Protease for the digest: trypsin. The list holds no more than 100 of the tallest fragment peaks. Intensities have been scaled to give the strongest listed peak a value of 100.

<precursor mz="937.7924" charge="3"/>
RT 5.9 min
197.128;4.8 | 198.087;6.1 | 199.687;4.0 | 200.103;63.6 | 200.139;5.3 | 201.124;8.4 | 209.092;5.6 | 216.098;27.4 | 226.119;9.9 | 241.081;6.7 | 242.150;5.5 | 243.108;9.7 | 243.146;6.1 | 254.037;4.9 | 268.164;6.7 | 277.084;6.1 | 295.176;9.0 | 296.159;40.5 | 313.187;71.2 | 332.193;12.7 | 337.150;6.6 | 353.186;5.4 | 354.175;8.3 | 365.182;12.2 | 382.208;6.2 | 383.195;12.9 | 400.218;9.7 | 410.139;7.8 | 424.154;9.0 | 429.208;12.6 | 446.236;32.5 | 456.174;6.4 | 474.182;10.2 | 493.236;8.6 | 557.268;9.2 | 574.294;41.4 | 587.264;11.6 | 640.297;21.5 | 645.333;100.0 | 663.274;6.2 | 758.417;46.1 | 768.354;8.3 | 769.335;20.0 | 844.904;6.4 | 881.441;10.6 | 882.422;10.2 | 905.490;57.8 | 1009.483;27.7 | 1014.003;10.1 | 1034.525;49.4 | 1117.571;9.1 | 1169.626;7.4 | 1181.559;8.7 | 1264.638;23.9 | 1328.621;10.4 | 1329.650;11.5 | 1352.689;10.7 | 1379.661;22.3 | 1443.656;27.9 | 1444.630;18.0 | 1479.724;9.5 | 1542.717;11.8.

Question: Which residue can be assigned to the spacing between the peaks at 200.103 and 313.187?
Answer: Peak-to-peak difference 113.084; matches leucine or isoleucine (L/I), residue mass 113.084.

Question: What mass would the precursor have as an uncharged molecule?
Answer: Mass (neutral) 2810.355 Da, computed as (m/z − 1.00728) × 3.

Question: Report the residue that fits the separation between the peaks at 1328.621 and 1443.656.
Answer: For a gap of 115.035, the match is aspartate (D), with residue mass 115.027.

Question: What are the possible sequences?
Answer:
1) QALSQEEIQNKVDFM(ox)EFLAQNNAK - 99%

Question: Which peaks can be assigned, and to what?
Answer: 198.087 -> int SQ-H2O; 200.103 -> b(2); 200.139 -> y(2)-H2O; 201.124 -> y(2)-NH3; 216.098 -> int SQ; 242.150 -> int IQ; 243.108 -> int QN; 243.146 -> int NK; 277.084 -> int M(ox)E; 295.176 -> b(3)-H2O; 296.159 -> b(3)-NH3; 313.187 -> b(3); 332.193 -> y(3); 382.208 -> b(4)-H2O; 383.195 -> b(4)-NH3; 400.218 -> b(4); 410.139 -> int DFM(ox); 424.154 -> int FM(ox)E; 429.208 -> y(4)-NH3; 446.236 -> y(4); 474.182 -> int SQEE; 557.268 -> y(5)-NH3; 574.294 -> y(5); 640.297 -> b(6)-NH3; 645.333 -> y(6); 758.417 -> y(7); 768.354 -> b(7)-H2O; 769.335 -> b(7)-NH3; 881.441 -> b(8)-H2O; 882.422 -> b(8)-NH3; 905.490 -> y(8); 1009.483 -> b(9)-H2O; 1034.525 -> y(9); 1181.559 -> y(10); 1264.638 -> y(11)-CH4SO; 1328.621 -> y(11); 1379.661 -> y(12)-CH4SO; 1443.656 -> y(12); 1542.717 -> y(13)

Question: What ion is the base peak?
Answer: m/z 645.333 is labelled y(6), which refers to the last 6 residues (AQNNAK), charge 1+.